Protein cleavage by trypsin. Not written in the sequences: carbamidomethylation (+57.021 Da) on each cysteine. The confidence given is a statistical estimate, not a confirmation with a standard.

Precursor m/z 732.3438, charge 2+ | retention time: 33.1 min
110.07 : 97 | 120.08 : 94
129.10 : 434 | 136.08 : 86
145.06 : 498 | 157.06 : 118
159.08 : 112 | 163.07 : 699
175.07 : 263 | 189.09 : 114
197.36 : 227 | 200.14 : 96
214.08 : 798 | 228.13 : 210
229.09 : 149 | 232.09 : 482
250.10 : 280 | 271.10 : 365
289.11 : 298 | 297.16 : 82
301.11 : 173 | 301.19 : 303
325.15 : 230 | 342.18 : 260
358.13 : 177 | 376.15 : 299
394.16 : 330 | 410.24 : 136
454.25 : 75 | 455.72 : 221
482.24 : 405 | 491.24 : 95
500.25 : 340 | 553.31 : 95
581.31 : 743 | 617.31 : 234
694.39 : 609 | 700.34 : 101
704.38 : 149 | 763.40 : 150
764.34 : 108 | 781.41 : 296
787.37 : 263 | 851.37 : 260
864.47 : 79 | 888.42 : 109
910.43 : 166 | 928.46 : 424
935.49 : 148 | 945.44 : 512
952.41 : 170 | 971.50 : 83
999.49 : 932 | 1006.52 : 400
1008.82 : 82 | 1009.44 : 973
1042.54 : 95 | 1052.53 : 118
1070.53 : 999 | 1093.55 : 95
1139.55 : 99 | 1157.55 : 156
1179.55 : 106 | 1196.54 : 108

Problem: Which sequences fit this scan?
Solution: STGVHVLSM(ox)AASGSSG, probability 99%

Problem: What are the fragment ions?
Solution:
m/z 110.07: imm(H)
m/z 145.06: y2-18
m/z 157.06: int(SS-18)
m/z 159.08: int(TG)
m/z 163.07: y2
m/z 175.07: int(SS)
m/z 189.09: b2
m/z 232.09: y3-18
m/z 250.10: y3
m/z 289.11: y4-18
m/z 376.15: y5-18
m/z 394.16: y5
m/z 455.72: b9-18(2+)
m/z 482.24: b5
m/z 491.24: b10-18(2+)
m/z 500.25: b10(2+)
m/z 581.31: b6
m/z 694.39: b7
m/z 763.40: b8-18
m/z 781.41: b8
m/z 928.46: b9
m/z 935.49: b10-64
m/z 971.50: a10
m/z 999.49: b10
m/z 1070.53: b11
m/z 1139.55: b12-18
m/z 1157.55: b12

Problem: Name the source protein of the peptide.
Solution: Fruit body lectin homologue (tap1, Q50IV4), residues 37 to 52.

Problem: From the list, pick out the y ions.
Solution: y2, y3 and y5.

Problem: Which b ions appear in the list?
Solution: b2, b5, b6, b7, b8, b9, b10, b11 and b12.